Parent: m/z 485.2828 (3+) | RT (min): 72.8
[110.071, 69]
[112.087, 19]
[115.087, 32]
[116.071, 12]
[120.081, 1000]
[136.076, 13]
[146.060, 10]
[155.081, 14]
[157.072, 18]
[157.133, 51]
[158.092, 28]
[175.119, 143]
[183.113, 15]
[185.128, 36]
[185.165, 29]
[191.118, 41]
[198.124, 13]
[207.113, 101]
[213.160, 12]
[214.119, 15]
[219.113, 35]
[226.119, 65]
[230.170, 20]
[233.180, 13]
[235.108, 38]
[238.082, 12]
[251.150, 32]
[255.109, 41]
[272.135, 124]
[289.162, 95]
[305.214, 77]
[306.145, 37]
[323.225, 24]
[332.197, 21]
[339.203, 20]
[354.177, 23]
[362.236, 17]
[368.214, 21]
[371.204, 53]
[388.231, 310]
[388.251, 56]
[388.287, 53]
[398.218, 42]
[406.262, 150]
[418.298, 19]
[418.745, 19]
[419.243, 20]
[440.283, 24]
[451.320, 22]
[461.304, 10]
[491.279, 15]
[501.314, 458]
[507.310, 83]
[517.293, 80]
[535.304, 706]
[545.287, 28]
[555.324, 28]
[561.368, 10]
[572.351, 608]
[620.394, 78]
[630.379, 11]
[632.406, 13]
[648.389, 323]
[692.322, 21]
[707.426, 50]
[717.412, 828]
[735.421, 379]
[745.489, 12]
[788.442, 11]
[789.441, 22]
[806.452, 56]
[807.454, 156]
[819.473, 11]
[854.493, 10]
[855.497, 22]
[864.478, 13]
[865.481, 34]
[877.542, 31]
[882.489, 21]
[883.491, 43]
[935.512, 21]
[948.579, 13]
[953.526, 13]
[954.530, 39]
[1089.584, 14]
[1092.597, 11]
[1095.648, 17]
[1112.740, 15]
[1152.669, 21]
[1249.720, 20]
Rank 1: (tmtpro)-TELSFALVNR, 99%
Elemental formula: C59[13C]7H109N15[15N]2O19 | Theoretical neutral mass: 1452.8261 Da | Precursor mass error: +0.3 ppm | Share of listed intensity explained: 82% | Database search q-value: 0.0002 | Protein match: Bis(5'-adenosyl)-triphosphatase (Fhit, Q9JIX3) | Location: 19-28 | Stretches of unproven order: none
Marked peaks:
immonium F: 120.08
b4-H2O: 717.41
b2: 535.30
y5: 572.35
y4: 501.31
b4: 735.42
b3: 648.39
y3: 388.23
b1: 406.26
y1: 175.12
y2-NH3: 272.14
internal SF-CO: 207.11
y2: 289.16
a2: 507.31
b2-H2O: 517.29
a3: 620.39
whole tag: 305.21
y7: 806.45
y3-NH3: 371.20
internal AL-CO: 157.13
a4: 707.43
internal FA-CO: 191.12
internal SF: 235.11
internal SFA: 306.15
internal AL: 185.13
internal FA: 219.11
internal LV-CO: 185.17
y1-NH3: 158.09
y5-NH3: 555.32
b6-H2O: 935.51
internal FAL: 332.20
b5: 882.49
immonium R-NH3: 112.09
internal VN: 214.12
b6: 953.53
b5-H2O: 864.48
internal LV: 213.16
y7-H2O: 788.44
b3-H2O: 630.38
a5: 854.49

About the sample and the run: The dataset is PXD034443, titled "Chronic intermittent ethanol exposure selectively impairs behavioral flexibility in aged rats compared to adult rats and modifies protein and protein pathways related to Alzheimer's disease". Taxonomy: Rattus norvegicus. Conditions of this sample: material: hippocampus; time: aged (70 weeks old at start); tmt mix: ethanol gavage and water gavage rats; fraction: 8. Proteins were subjected to digestion with trypsin. Mass spectrometer used: Q Exactive HF.